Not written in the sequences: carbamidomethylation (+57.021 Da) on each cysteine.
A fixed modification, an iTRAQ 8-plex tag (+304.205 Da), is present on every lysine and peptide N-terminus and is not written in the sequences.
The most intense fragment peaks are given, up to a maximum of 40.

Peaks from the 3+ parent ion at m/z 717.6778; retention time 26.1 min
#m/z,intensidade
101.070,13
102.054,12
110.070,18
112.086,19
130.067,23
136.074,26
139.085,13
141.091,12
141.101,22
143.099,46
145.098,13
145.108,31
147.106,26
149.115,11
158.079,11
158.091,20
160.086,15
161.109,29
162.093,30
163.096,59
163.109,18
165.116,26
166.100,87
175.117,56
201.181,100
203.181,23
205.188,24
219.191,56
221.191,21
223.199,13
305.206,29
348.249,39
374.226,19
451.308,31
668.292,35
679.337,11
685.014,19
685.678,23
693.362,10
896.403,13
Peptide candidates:
1) LRNS(ph)REDLDMSTSSR | possible
Neutral mass: 2150.012 Da
Ions assigned: imm(E) 102.054; imm(R-17) 112.086; y1-17 158.091; y1 175.117; y6 668.292; precursor-98^3 685.014; b9-98^2 693.362; y8 896.403

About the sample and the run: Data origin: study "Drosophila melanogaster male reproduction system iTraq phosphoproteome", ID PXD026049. The sample derives from Drosophila melanogaster. The study asks how Wolbachia (wMel) infection changes the phosphoproteome of the male reproductive system of Drosophila melanogaster, in relation to spermatogenesis. Male reproductive systems from Wolbachia-infected flies and uninfected (Wolbachia-free) flies were compared in three biological replicates each using iTRAQ labelling and phosphopeptide enrichment. Recorded for this sample: material: male reproductive system (testis, accessory gland, ejaculatory duct, ejaculatory bulb); extract: TiO2 phosphopeptide enrichment; mixed conditions: Wolbachia wMel-infected and uninfected males, 3 replicates each. Enzyme: trypsin. The measurements used Q Exactive HF as the mass spectrometer and HCD for fragmentation.